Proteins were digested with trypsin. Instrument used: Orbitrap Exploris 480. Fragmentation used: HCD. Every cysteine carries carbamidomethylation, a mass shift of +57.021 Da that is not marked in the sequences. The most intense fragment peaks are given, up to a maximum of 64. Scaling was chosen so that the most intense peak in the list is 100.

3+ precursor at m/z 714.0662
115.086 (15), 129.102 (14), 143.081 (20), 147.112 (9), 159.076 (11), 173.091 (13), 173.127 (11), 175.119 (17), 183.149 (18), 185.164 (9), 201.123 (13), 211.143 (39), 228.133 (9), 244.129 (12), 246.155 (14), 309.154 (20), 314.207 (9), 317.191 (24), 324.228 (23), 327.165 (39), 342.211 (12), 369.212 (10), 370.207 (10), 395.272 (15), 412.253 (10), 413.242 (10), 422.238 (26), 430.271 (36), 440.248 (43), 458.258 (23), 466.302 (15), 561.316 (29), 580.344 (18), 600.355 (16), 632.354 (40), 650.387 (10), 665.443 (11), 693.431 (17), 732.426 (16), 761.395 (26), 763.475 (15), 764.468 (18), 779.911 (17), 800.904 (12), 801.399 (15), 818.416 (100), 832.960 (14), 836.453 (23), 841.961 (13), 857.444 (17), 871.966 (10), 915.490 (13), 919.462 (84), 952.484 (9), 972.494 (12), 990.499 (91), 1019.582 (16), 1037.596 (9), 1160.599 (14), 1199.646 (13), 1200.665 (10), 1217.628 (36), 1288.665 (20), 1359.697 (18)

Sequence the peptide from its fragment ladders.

Precursor (3+) at m/z 714.0662: neutral mass 2139.177 Da.

y ladder from the C-terminus, baseline water + proton = 19.018:
y1 175.119: +156.101 = R
y2 246.155: +71.036 = A
y3 317.191: +71.036 = A
y4 430.271: +113.080 = L/I
y5 561.316: +131.045 = M
y6 632.354: +71.038 = A
y7 761.395: +129.041 = E
y8 818.416: +57.021 = G
y9 919.462: +101.046 = T
y10 990.499: +71.037 = A
y12 1160.599: +170.100 = perhaps A + V, or G + L/I (order unknown)
y13 1217.628: +57.029 = G
y14 1288.665: +71.037 = A
y15 1359.697: +71.032 = A
From the final y ion to the full peptide (MH+): 780.49 = residues left unassigned

b ions: N-terminus first, starting mass one proton (1.007):
b2 143.081: +142.074 = perhaps A + A
b3 244.129: +101.048 = T
b5 458.258: +214.129 = perhaps L/I + T (order unknown)
b ion 1037.596: +579.338 = residues left unassigned

The complement of y 1359.697 lies 323.24 from b 458.258: residues left unassigned
The complement of y 1160.599 lies 57.00 from b 1037.596: G
The complement of y 990.499 lies 113.10 from b 1037.596: L/I

From these steps alone: <gap 142.074>T<gap 214.129><gap 323.24>AAGGLATGEAMLAAR. Mass does not tell L from I, so L stands for either.

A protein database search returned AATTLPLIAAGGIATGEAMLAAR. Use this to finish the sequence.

142.074: AA, 142.074 by calculation
214.129: TL, 214.132 by calculation
323.24: PLI, 323.221 by calculation
Peptide mass: 2139.172 Da (calculated).

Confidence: firm, 99%
Explained peaks:
| m/z | ion |
|---|---|
| 115.09 | a2 |
| 143.08 | b2 |
| 159.08 | int TG |
| 173.09 | int AT |
| 175.12 | y1 |
| 183.15 | int LP-CO |
| 211.14 | int LP |
| 228.13 | int GGI |
| 244.13 | b3 |
| 246.16 | y2 |
| 317.19 | y3 |
| 324.23 | int LPL |
| 327.17 | b4-H2O |
| 430.27 | y4 |
| 440.25 | b5-H2O |
| 458.26 | b5 |
| 466.30 | int PLIAA |
| 561.32 | y5 |
| 632.35 | y6 |
| 650.39 | b7-H2O |
| 761.40 | y7 |
| 763.48 | b8-H2O |
| 818.42 | y8 |
| 832.96 | y18-H2O²⁺ |
| 841.96 | y18²⁺ |
| 919.46 | y9 |
| 972.49 | y10-H2O |
| 990.50 | y10 |
| 1019.58 | b12-H2O |
| 1037.60 | b12 |
| 1160.60 | y12 |
| 1217.63 | y13 |
| 1288.67 | y14 |
| 1359.70 | y15 |